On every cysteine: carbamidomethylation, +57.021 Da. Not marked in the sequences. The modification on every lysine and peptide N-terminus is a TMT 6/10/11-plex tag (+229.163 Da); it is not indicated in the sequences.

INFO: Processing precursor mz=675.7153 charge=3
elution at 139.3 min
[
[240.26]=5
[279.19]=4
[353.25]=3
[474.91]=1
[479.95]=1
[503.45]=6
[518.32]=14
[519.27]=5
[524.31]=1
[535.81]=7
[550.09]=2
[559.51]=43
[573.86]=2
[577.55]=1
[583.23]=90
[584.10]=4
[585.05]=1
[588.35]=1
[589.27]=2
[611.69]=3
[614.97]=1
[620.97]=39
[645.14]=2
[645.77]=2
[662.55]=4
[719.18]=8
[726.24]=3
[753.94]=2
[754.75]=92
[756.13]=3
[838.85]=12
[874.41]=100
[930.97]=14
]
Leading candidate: LFAHHLVGANFAPAALF, probability 99%
Elemental formula: C96[13C]4H146N23[15N]O21
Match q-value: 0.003
From protein: Narbonolide/10-deoxymethynolide synthase PikA1 (PAPYR_8948, A0ABQ8U9J5)
Measured neutral mass: 2024.124 Da
Order taken from the database: L1-F11
Peaks accounted for: 279.19 y2 | 518.32 y5 | 719.18 b11++ | 754.75 b12++ | 503.45 b12+++ | 535.81 b13+++ | 838.85 b14++ | 559.51 b14+++ | 874.41 b15++ | 583.23 b15+++ | 930.97 b16++ | 620.97 b16+++ | 519.27 y5 isotope

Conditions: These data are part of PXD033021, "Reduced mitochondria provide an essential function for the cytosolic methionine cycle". The sample material stems from Paratrimastix pyriformis. Recorded for this sample: material: cells; tmt channels: differential centrifugation subcellular fractions (LOPIT). enzyme=trypsin. Acquired on Orbitrap Fusion with CID. Low-resolution MS/MS; allow 0.5 m/z on fragment masses.